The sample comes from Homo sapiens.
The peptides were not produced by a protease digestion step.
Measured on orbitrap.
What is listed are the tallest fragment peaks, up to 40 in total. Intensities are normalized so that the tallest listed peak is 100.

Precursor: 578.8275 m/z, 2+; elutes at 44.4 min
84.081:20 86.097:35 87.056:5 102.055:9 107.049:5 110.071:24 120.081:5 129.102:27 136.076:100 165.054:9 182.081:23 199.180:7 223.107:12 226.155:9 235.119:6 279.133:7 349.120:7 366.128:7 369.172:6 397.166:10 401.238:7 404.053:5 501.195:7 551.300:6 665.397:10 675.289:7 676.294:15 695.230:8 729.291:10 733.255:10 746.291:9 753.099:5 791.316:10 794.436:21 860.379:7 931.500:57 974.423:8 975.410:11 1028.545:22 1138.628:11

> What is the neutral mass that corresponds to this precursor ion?
1155.640 Da. Working: subtract the proton mass 1.00728 from the m/z, then multiply by 2.

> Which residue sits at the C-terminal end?
Leucine or isoleucine (L/I).

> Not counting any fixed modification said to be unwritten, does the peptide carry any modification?
None.

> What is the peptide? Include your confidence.
1. KPHETYRLL [98%]

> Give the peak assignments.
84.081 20 Imm-K-NH3
86.097 35 Imm-L/I
87.056 5 ?
102.055 9 Imm-E
107.049 5 ?
110.071 24 Imm-H
120.081 5 ?
129.102 27 ?
136.076 100 Imm-Y
165.054 9 ?
182.081 23 ?
199.180 7 ?
223.107 12 ?
226.155 9 b2+
235.119 6 PH internal
279.133 7 ?
349.120 7 ?
366.128 7 ?
369.172 6 ?
397.166 10 ?
401.238 7 ?
404.053 5 ?
501.195 7 ?
551.300 6 ?
665.397 10 y5+
675.289 7 ?
676.294 15 ?
695.230 8 ?
729.291 10 ?
733.255 10 ?
746.291 9 ?
753.099 5 ?
791.316 10 ?
794.436 21 y6+
860.379 7 ?
931.500 57 y7+
974.423 8 ?
975.410 11 ?
1028.545 22 y8+
1138.628 11 ?

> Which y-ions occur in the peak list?
y5, y6, y7 and y8.